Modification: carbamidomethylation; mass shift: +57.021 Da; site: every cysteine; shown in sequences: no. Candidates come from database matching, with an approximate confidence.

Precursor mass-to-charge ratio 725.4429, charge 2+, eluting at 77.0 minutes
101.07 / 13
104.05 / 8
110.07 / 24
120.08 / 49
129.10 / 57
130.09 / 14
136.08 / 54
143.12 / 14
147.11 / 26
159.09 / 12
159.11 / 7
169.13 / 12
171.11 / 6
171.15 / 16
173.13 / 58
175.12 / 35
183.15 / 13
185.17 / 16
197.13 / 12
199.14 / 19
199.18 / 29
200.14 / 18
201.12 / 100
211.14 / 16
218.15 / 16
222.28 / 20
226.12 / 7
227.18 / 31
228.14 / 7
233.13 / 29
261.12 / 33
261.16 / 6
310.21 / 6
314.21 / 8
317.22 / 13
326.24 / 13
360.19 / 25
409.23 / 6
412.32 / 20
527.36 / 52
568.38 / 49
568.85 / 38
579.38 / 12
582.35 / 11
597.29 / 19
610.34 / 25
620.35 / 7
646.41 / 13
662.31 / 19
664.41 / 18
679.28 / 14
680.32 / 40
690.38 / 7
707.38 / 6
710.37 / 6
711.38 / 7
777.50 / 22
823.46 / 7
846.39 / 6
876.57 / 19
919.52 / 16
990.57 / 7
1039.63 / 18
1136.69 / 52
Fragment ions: 147.11 = y1 +K | 218.15 = y2 +A | 317.22 = y3 +V | 527.36 = y5 +PL | 664.41 = y6 +H | 777.50 = y7 +L | 876.57 = y8 +V | 1039.63 = y9 +Y | 1136.69 = y10 +P | 568.85 = y10^2+ | 201.12 = b2 +SL | 314.21 = b3 +L | 129.10 = y1-H2O | 130.09 = y1-NH3 | 200.14 = y2-H2O | 173.13 = a2 | 310.21 = int(PLV) | 360.19 = int(PYV) | 610.34 = int(PYVLH) | 110.07 = Imm-H | 136.08 = Imm-Y
Interpretation: SLLPYVLHPLVAK
Reliability: 99%
Elemental formula: C71H116N16O16 | Precursor mass error: -2.9 ppm | Cleavages seen: 10 of 12 | Protein's organism: Homo sapiens | Observed mass: 1448.871 Da

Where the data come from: Organism of origin: Homo sapiens. Sample details: material: liver tissue; method: LC-MS/MS, Q Exactive HF. Precursors were fragmented using HCD.